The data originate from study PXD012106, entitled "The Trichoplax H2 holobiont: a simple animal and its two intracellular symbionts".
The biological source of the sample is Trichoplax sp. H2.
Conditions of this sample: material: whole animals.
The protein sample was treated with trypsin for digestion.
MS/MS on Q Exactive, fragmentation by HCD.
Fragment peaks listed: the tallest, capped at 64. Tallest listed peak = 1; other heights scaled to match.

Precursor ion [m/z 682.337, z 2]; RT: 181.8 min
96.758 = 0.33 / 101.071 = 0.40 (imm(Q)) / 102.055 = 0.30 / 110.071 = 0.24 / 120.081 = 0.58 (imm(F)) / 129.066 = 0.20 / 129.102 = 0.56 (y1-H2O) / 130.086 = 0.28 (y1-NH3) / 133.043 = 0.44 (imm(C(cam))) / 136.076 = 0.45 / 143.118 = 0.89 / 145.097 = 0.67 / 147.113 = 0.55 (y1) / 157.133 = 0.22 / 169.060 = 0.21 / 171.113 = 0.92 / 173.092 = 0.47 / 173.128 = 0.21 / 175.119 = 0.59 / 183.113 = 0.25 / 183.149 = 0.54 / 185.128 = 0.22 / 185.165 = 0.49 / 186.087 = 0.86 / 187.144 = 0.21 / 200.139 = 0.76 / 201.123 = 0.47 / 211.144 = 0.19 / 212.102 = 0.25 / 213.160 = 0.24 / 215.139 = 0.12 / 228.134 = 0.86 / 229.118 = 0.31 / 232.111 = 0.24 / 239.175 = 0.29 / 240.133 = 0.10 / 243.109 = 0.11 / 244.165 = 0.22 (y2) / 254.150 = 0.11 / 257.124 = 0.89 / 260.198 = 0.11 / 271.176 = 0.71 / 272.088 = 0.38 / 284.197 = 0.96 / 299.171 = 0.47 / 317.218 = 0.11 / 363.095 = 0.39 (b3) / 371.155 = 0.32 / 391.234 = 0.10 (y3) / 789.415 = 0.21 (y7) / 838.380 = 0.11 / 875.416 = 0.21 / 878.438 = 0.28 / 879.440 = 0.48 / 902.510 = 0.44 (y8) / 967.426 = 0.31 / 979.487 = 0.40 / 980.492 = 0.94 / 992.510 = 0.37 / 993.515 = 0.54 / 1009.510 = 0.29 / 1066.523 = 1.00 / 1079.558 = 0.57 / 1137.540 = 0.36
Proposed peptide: SDC[Carbamidomethyl]VINGVQFPK, probability 0.90
Modifications: carbamidomethylation on C3; Explained intensity: 16%; Cleavages seen: 6 of 11; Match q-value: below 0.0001; Precursor neutral mass: 1362.659 Da; Order taken from the database: S1-C3, N6-Q9